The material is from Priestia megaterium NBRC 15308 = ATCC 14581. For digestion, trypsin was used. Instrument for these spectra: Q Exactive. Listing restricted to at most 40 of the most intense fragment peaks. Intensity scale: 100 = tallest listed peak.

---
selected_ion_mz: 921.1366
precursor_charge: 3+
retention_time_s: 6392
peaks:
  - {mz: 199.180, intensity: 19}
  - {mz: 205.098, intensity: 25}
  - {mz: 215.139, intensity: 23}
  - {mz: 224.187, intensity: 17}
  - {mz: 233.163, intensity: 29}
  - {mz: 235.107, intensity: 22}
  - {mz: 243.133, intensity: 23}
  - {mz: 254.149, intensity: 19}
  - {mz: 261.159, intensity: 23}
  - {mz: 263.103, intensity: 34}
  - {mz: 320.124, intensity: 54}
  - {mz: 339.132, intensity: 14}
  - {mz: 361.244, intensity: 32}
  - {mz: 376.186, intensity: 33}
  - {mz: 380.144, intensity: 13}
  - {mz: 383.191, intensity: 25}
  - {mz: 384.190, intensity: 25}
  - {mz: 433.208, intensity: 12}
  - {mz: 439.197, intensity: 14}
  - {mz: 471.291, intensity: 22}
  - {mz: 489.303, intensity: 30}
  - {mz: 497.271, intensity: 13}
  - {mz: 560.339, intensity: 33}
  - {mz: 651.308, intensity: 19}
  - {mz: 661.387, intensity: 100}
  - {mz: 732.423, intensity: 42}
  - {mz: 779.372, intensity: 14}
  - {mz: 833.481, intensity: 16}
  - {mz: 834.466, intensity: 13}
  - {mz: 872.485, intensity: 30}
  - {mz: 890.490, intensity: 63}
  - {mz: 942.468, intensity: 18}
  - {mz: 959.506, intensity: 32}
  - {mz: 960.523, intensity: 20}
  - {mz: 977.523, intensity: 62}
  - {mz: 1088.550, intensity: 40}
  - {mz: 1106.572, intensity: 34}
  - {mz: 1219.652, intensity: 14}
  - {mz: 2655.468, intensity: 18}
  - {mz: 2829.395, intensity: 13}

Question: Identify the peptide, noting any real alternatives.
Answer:
1. GFDFLAQGTLYTDIIESGTATAQTIK	0.98

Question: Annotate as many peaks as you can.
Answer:
- b2, 205.098
- int(TL), 215.139
- int(FL-CO), 233.163
- int(FD-CO), 235.107
- int(IE), 243.133
- int(FL), 261.159
- int(FD), 263.103
- b3, 320.124
- y3, 361.244
- int(DFL), 376.186
- int(YTD), 380.144
- y4-H2O, 471.291
- y4, 489.303
- y5, 560.339
- b6, 651.308
- y6, 661.387
- y7, 732.423
- b7, 779.372
- y8, 833.481
- y9-H2O, 872.485
- y9, 890.490
- y10-H2O, 959.506
- y10, 977.523
- y11-H2O, 1088.550
- y11, 1106.572
- y12, 1219.652

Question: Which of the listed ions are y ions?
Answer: y3, y4, y5, y6, y7, y8, y9, y10, y11 and y12.

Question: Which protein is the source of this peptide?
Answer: GMP synthase [glutamine-hydrolyzing] (guaA, A0A0B6AGB1), residues 312 to 337.

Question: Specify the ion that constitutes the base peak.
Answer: The signal at m/z 661.387 is annotated y6: the last 6 residues (TAQTIK), charge 1+.

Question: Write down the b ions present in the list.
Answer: b2, b3, b6 and b7.